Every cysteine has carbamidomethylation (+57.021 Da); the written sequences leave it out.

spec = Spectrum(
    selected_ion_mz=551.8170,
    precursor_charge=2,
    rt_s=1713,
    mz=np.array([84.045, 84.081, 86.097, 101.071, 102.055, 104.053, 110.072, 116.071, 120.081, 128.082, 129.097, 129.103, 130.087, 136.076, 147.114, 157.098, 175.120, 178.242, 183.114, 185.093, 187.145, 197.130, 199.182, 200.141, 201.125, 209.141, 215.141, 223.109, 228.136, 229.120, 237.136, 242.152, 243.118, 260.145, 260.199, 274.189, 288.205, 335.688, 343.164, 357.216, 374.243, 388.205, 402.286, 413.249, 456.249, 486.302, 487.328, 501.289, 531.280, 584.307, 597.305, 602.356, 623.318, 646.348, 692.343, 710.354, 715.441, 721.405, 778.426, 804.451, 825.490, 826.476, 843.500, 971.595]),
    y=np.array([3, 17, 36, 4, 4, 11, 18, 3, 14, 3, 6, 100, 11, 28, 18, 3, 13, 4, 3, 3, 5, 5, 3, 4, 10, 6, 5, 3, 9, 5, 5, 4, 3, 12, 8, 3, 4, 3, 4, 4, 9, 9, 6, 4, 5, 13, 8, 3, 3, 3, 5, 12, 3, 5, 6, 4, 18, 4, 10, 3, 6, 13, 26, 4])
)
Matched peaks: 84.045 is imm(Q-NH3); 84.081 is imm(K-NH3); 86.097 is imm(L/I); 101.071 is imm(Q); 104.053 is imm(M); 129.103 is y1-H2O; 130.087 is y1-NH3; 147.114 is y1; 243.118 is b2-NH3; 260.145 is b2; 260.199 is y2; 343.164 is internal DIN; 357.216 is y3-NH3; 374.243 is y3; 388.205 is b3; 413.249 is y7-H2O++; 456.249 is internal IDIN; 486.302 is y8++; 487.328 is y4; 501.289 is b4; 602.356 is y5; 715.441 is y6; 825.490 is y7-H2O; 826.476 is y7-NH3; 843.500 is y7; 971.595 is y8
Shortlist:
1) MKQIDINIK [99%]
PTMs: none
Molecular formula: C48H87N13O14S
Explained intensity: 61%
Backbone bonds with an ion: 8 of 8
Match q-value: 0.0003
Measured neutral mass: 1101.619 Da
Order not shown by the fragments: none
Likely co-fragmented peptide: HVLGSESYGGFDVRK (3+, m/z 550.95): 237.136 is b2; 402.286 is y3; 623.318 is b6; 710.354 is b7; 721.405 is y6; 778.426 is y7

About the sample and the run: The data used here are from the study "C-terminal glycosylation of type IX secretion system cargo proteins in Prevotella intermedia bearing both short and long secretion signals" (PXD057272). Source organism: Prevotella intermedia ATCC 25611 = DSM 20706. The sample: strain: ATCC 25611; medium: brain-heart infusion and tryptic soy broth with hemin, vitamin K and cysteine; time: 24 h growth. Enzymatic digestion was performed using trypsin. Tandem mass spectra were obtained on Orbitrap Fusion Lumos.